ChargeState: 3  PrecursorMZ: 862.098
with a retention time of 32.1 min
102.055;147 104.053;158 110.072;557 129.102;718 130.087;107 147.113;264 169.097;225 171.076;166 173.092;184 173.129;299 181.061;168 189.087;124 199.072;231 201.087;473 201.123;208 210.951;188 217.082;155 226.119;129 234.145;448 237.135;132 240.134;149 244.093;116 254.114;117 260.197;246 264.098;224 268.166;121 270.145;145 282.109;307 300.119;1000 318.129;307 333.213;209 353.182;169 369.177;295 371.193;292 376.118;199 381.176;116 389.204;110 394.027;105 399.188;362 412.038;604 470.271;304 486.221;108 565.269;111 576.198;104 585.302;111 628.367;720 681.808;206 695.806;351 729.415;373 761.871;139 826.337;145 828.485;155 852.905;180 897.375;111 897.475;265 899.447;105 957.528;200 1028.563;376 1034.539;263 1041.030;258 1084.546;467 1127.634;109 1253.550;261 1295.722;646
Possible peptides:
1. ESTVSGGENADNKPAVAEVTPAAEIK - high
Molecular formula: C108H178N30O43
Matched intensity: 50%
Stretches of unproven order: E1-S2, G6-K13, P14-A15, P21-E24
Fragment ions:
102.055;147(a1) 104.053;158(unassigned) 110.072;557(unassigned) 129.102;718(y1-H2O) 130.087;107(y1-NH3) 147.113;264(y1) 169.097;225(unassigned) 171.076;166(unassigned) 173.092;184(unassigned) 173.129;299(unassigned) 181.061;168(unassigned) 189.087;124(a2) 199.072;231(b2-H2O) 201.087;473(unassigned) 201.123;208(unassigned) 210.951;188(unassigned) 217.082;155(b2) 226.119;129(unassigned) 234.145;448(unassigned) 237.135;132(unassigned) 240.134;149(internal PAA) 244.093;116(internal GGE) 254.114;117(unassigned) 260.197;246(y2) 264.098;224(unassigned) 268.166;121(internal PAV) 270.145;145(internal TPA) 282.109;307(unassigned) 300.119;1000(b3-H2O) 318.129;307(b3) 333.213;209(unassigned) 353.182;169(unassigned) 369.177;295(internal PAAE) 371.193;292(internal AVAE) 376.118;199(unassigned) 381.176;116(unassigned) 389.204;110(unassigned) 394.027;105(unassigned) 399.188;362(b4-H2O) 412.038;604(unassigned) 470.271;304(unassigned) 486.221;108(b5-H2O) 565.269;111(unassigned) 576.198;104(unassigned) 585.302;111(unassigned) 628.367;720(y6) 681.808;206(unassigned) 695.806;351(unassigned) 729.415;373(y7) 761.871;139(unassigned) 826.337;145(unassigned) 828.485;155(y8) 852.905;180(unassigned) 897.375;111(unassigned) 897.475;265(unassigned) 899.447;105(unassigned) 957.528;200(y9) 1028.563;376(y10) 1034.539;263(unassigned) 1041.030;258(y21++) 1084.546;467(y22++) 1127.634;109(y11) 1253.550;261(unassigned) 1295.722;646(y13)

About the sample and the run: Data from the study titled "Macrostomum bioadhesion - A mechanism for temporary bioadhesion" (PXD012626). Material from Macrostomum lignano was analysed. Sample details: strain: DV1. The peptides come from proteins digested with trypsin. Fragmentation was carried out by HCD, with Q Exactive as the instrument.